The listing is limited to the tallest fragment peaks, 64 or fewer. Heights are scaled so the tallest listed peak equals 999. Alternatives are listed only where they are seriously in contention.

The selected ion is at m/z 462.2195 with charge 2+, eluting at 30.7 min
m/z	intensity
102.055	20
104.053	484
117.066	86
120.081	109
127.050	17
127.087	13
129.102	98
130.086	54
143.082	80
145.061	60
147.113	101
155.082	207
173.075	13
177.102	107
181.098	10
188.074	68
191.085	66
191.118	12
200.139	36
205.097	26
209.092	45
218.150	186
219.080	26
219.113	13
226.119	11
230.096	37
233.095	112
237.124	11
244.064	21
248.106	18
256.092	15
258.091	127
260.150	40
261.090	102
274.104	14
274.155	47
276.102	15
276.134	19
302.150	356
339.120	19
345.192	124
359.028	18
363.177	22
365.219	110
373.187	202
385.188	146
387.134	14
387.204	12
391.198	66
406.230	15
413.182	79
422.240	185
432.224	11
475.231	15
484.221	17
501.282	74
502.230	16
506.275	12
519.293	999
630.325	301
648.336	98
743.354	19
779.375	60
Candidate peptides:
  GSMEPGFAK (prob. 99%)
Modifications: none
Formula: C40H62N10O13S
Precursor error: +2.8 ppm
Bond coverage: 7 of 8
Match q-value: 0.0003
Source protein: Kelch-like protein 11 (KLHL11, Q9NVR0)
Protein positions: 413-421
Organism: Homo sapiens
Observed mass: 922.424 Da
Residues the ladder does not order: G1-S2
Ion assignments:
147.113  y1+
218.150  y2+
365.219  y3+
422.240  y4+
519.293  y5+
260.150  y5++
648.336  y6+
779.375  y7+
145.061  b2+
276.102  b3+
129.102  y1-H2O+
130.086  y1-NH3+
200.139  y2-H2O+
630.325  y6-H2O+
127.050  b2-H2O+
258.091  b3-H2O+
387.134  b4-H2O+
117.066  a2+
248.106  a3+
127.087  internal PG-CO
155.082  internal PG
177.102  internal GF-CO
191.085  internal SM-CO
191.118  internal FA-CO
205.097  internal GF
219.080  internal SM
219.113  internal FA
233.095  internal ME-CO
261.090  internal ME
276.134  internal GFA
302.150  internal PGF
373.187  internal PGFA
102.055  Imm-E
104.053  Imm-M
120.081  Imm-F

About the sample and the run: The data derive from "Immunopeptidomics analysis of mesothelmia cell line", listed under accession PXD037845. Taxonomy: Homo sapiens. Peptides analyzed as is, no protease digest. Spectra from Orbitrap Fusion.